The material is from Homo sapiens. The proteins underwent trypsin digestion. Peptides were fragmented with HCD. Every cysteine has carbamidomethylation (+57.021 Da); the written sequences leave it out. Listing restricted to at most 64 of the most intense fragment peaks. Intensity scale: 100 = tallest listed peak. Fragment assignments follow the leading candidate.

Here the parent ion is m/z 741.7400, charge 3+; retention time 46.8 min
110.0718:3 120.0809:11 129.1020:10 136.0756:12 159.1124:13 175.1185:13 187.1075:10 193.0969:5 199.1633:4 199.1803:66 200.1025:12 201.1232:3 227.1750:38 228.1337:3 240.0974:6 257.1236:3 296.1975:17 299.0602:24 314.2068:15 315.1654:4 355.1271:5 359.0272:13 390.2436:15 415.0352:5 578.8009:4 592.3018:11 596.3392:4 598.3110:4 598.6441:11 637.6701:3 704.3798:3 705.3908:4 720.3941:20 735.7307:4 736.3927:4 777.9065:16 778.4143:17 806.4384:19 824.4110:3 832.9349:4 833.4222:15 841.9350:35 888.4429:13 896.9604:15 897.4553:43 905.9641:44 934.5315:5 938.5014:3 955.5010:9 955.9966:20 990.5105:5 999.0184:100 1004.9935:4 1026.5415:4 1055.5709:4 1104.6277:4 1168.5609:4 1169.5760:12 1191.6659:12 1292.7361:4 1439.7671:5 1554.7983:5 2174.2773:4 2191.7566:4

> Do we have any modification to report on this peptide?
No, there is none to report.

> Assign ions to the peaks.
y1+ +R: 175.12
y3+ +KS: 390.24
y5+ +SD: 592.30
y6+ +L: 705.39
y7+ +T: 806.44
y8+ +K: 934.53
y10+ +GL: 1104.63
y11+ +S: 1191.67
y11++: 596.34
y13+ +FT: 1439.77
y13++: 720.39
y14+ +D: 1554.80
y14++: 777.91
y15++ +Q: 841.94
y16++ +Q: 905.96
y17++ +V: 955.50
y18++ +S: 999.02
y19++ +L: 1055.57
b2+ +LL: 227.18
b3+ +S: 314.21
y15-H2O++: 832.93
y15-NH3++: 833.42
y16-H2O++: 896.96
y16-NH3++: 897.46
y18-NH3++: 990.51
b3-H2O+: 296.20
a2+: 199.18
precursor-H2O+++: 735.73
internal-SV-CO: 159.11
internal-SV: 187.11
internal-LS: 201.12
internal-VQ: 228.13
internal-QQ: 257.12
internal-SVQ: 315.17
immonium F: 120.08
y14++ iso1: 778.41
y17++ iso1: 956.00

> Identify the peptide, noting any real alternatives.
#1 LLSVQQDFTSGLKTLSDKSR - 0.99

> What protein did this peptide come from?
Dysbindin (DTNBP1, Q96EV8), residues 9 to 28.

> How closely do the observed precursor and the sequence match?
m/z calculated: 741.7375. Resulting error: +3.4 ppm.

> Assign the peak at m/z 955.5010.
Peak m/z 955.5010 -> y17++: the last 17 residues (VQQDFTSGLKTLSDKSR), charge 2+.